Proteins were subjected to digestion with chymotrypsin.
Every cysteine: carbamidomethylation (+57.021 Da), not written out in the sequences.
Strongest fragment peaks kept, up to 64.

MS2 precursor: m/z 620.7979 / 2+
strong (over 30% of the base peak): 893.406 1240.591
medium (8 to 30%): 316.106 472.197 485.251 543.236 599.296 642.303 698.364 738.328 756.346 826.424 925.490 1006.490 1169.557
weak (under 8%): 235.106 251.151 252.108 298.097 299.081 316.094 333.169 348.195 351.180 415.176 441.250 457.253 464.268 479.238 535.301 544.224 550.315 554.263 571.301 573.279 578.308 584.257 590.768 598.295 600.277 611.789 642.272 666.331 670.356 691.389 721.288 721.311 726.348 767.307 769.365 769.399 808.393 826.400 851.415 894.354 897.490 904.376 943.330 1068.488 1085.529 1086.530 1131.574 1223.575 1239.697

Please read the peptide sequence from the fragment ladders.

The neutral mass of the precursor (m/z 620.7979, 2+) is 1239.581 Da.

The y ladder begins at 19.018 (water plus a proton) and is read from the C-terminus:
y2 316.106: +297.088 = a gap that could be C(+57.02) + H
y3 415.176: +99.070 = V
y4 472.197: +57.021 = G
y5 543.236: +71.039 = A
y6 642.303: +99.067 = V
y7 756.346: +114.043 = N
y8 893.406: +137.060 = H
y9 1006.490: +113.084 = L/I
y10 1169.557: +163.067 = Y
Gap between the last y ion and the whole peptide (MH+): 71.03 = A

From the N-terminus, the b series, with one proton (1.007) as its origin:
b2 235.106: +234.099 = a gap that could be A + Y, or F + S, or H + P
b3 348.195: +113.089 = L/I
b4 485.251: +137.056 = H
b5 599.296: +114.045 = N
b6 698.364: +99.068 = V
b7 769.399: +71.035 = A
b8 826.424: +57.025 = G
b9 925.490: +99.066 = V
b10 1085.529: +160.039 = C(+57.02)
Mass difference, last b ion to MH+ minus H2O: 137.05 = H

The peptide AYIHNVAGVCH is the match, with a theoretical mass of 1239.582 Da. The steps do not tell L from I, so the letters chosen there are not shown by the ladders.

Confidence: 0.99
Identified fragments:
* 235.11 = b2
* 251.15 = int IH
* 252.11 = int HN
* 298.10 = y2-H2O
* 316.11 = y2
* 348.20 = b3
* 351.18 = int HNV
* 415.18 = y3
* 457.25 = a4
* 472.20 = y4
* 485.25 = b4
* 543.24 = y5
* 571.30 = a5
* 599.30 = b5
* 611.79 = parent-H2O^2
* 642.30 = y6
* 698.36 = b6
* 756.35 = y7
* 769.40 = b7
* 826.42 = b8
* 893.41 = y8
* 897.49 = a9
* 925.49 = b9
* 1006.49 = y9
* 1068.49 = b10-NH3
* 1085.53 = b10
* 1169.56 = y10
* 1240.59 = parent